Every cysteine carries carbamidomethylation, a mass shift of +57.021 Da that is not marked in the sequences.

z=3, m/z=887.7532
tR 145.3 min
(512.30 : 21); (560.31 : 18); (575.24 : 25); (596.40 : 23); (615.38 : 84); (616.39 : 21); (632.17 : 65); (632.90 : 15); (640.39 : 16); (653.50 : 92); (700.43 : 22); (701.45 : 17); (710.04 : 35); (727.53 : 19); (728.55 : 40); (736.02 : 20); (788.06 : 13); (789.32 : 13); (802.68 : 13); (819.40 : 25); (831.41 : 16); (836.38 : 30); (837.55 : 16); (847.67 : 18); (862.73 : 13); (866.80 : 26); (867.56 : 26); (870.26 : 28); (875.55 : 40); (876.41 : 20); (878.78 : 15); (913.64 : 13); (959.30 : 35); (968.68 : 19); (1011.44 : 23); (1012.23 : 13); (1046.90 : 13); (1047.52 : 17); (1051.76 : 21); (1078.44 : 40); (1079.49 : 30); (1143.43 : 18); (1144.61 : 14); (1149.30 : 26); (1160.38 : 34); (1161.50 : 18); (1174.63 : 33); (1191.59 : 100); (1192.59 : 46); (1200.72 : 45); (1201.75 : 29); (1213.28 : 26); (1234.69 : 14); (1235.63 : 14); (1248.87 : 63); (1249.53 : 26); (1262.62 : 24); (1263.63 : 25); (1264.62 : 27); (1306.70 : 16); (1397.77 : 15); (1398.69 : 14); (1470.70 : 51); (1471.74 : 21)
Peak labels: 1191.59 = b11; 1248.87 = b23²⁺; 1470.70 = y13; 1192.59 = b11 iso1; 1078.44 = b10; 836.38 = b8; 1079.49 = b10 iso1; 867.56 = y7; 1213.28 = b22²⁺; 1149.30 = b21²⁺; 819.40 = b8-NH3; 1011.44 = b19²⁺; 512.30 = y4; 1471.74 = y13 iso1; 847.67 = b16²⁺; 560.31 = b6; 837.55 = b8 iso1; 640.39 = y5
Rank 1: SGNSDVYINQIPGGQYTNLQFQAF
Assignment confidence: 90%
PTMs: none | Elemental formula: C119H173N31O39 | Precursor mass error: -4.9 ppm | Backbone bonds with an ion: 11 of 23 | Precursor neutral mass: 2660.238 Da | Cleavage: one end was not made by the enzyme | Stretches of unproven order: S1-V6, Y7-I8, N9-Q10, P12-Y16, N18-L19

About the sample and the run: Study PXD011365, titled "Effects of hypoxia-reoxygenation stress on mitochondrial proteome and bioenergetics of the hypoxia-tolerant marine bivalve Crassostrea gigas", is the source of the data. Material from Magallana gigas was analysed. Conditions of this sample: material: gill mitochondria; extract: phosphoprotein-enriched mitochondrial proteins. Proteins were subjected to digestion with trypsin. The data were collected using CID fragmentation. MS2 resolution: low (0.5 m/z tolerance).